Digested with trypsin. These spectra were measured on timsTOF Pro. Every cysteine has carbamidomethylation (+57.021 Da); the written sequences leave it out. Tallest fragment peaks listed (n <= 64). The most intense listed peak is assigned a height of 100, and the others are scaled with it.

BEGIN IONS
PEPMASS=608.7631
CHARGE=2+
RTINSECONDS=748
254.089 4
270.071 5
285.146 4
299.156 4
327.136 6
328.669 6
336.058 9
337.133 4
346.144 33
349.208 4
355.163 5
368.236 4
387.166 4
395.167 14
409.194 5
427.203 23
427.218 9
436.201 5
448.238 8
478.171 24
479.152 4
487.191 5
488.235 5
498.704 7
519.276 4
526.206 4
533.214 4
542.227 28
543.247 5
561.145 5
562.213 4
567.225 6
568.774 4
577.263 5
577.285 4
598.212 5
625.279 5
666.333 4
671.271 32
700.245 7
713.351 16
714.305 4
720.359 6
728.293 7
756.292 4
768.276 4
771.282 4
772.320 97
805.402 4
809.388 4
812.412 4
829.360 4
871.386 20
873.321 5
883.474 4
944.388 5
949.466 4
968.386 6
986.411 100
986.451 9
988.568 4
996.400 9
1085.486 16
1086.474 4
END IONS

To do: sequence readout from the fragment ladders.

The precursor, m/z 608.7631 with charge state 2+, has neutral mass 1215.512 Da.

y ladder as read from the C-terminus, with water plus a proton (19.018) as the base:
y ion 427.203: +408.185 = a gap that this step does not resolve
y ion 542.227: +115.024 = D
y ion 671.271: +129.044 = E
y ion 772.320: +101.049 = T
y ion 871.386: +99.066 = V
y ion 986.411: +115.025 = D
y ion 1085.486: +99.075 = V
The whole peptide (MH+) lies 131.03 above the last y ion, matching M

Result: MVDVTED(408.185 Da), incomplete where a mass is shown.

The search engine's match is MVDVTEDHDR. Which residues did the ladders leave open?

408.185: HDR, 408.187 by calculation
Calculated mass 1215.519 Da; observed 1215.512 Da.

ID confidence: confident
Marked peaks: y3 (427.203) | y4 (542.227) | y5 (671.271) | y6 (772.320) | y7 (871.386) | y7^2+ (436.201) | y8 (986.411) | y9 (1085.486) | y9^2+ (543.247) | b3 (346.144) | y3-18 (409.194) | y5-18^2+ (327.136)